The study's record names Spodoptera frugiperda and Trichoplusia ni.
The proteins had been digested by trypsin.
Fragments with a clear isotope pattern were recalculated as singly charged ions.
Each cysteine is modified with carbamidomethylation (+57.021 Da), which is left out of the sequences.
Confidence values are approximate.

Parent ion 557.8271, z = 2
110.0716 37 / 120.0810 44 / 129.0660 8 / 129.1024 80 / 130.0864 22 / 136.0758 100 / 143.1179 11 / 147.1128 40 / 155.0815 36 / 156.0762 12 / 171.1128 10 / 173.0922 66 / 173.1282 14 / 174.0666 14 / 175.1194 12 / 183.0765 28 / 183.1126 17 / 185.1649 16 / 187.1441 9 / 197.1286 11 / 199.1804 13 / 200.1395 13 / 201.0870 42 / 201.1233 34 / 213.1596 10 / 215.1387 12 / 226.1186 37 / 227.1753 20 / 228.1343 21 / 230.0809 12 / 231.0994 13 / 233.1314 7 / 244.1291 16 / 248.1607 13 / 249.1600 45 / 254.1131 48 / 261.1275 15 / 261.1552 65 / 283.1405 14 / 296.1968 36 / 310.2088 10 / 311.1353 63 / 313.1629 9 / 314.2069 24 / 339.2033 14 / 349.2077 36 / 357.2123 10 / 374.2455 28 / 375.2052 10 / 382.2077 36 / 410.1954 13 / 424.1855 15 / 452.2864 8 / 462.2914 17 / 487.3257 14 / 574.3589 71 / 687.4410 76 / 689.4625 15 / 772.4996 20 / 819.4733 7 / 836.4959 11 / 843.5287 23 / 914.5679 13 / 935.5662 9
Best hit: EAAGVISLLNK
Match probability: 99%
Modifications: none
Mass error: +0.2 ppm
Intensity explained: 49%
Neutral mass: 1113.640 Da
Residues the ladder does not order: E1-A2, G4-V5
Peak annotations: y1 147.1128 | y2 261.1552 | y3 374.2455 | y4 487.3257 | y5 574.3589 | y6 687.4410 | y8 843.5287 | y9 914.5679 | b2 201.0870 | y1-H2O 129.1024 | y1-NH3 130.0864 | y3-NH3 357.2123 | b2-H2O 183.0765 | b3-H2O 254.1131 | b4-H2O 311.1353 | b9-H2O 836.4959 | a2 173.0922 | a3 244.1291 | int. AGV 228.1343 | int. ISL-H2O 296.1968 | int. ISL 314.2069